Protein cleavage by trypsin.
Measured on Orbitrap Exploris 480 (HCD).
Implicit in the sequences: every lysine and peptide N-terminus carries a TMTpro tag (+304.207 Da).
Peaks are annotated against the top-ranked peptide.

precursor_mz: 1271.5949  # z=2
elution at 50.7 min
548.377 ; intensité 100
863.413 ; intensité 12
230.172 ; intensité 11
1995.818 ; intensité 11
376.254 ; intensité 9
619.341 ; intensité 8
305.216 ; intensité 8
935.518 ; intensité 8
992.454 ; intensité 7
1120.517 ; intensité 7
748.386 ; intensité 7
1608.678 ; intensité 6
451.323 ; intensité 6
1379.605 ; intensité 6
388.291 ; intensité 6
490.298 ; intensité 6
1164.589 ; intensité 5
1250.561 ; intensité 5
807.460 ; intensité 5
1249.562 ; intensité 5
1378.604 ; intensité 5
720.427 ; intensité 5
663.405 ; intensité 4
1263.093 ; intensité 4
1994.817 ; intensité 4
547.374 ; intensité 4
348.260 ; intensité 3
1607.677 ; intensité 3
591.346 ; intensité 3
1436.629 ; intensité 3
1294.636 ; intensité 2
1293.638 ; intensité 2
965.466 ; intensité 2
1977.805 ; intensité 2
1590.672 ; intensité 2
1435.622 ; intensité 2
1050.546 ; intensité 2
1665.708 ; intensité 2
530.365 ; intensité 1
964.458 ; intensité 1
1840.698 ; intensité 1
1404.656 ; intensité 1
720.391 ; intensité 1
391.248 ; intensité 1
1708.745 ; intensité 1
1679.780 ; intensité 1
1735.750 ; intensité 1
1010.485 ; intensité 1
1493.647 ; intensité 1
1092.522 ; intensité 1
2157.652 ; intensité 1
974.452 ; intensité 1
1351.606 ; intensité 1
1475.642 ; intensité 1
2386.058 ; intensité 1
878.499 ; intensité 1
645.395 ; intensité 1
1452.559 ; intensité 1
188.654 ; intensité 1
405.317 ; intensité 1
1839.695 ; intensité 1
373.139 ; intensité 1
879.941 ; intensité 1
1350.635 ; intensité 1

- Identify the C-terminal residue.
  K = lysine.

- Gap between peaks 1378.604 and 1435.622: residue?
  The spacing of 57.018 matches glycine (G), whose residue mass is 57.021.

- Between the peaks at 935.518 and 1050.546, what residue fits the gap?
  The peaks are 115.028 apart, matching aspartate (D) with residue mass 115.027.

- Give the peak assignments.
  y1 451.32, y2 548.38, y3 663.41, y4 720.43, y5 807.46, y6 878.50, y7 935.52, y8 1050.55, y10 1164.59, y11 1293.64, y14 1679.78, b1 376.25, b2 490.30, b3 619.34, b4 748.39, b5 863.41, b6 992.45, b7 1120.52, b8 1249.56, b9 1378.60, b10 1435.62, b12 1607.68, b14 1735.75, b17 1994.82, y2-18 530.37, y3-18 645.40, y12-18 1404.66, b6-18 974.45, b17-17 1977.81, a1 348.26, a3 591.35, a4 720.39, a6 964.46, a7 1092.52, precursor-17(2+) 1263.09, internal NEE 373.14, whole tag 305.22, b8 13C 1250.56, y11 13C 1294.64, b9 13C 1379.61, b10 13C 1436.63

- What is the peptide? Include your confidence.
  1. ANEEDEQEEGGDGASGDPK, probability 99%

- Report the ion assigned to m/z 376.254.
  m/z: 376.254 | Ion: b1 | Description: the first residue (A), charge 1+

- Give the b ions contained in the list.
  b1, b2, b3, b4, b5, b6, b7, b8, b9, b10, b12, b14 and b17.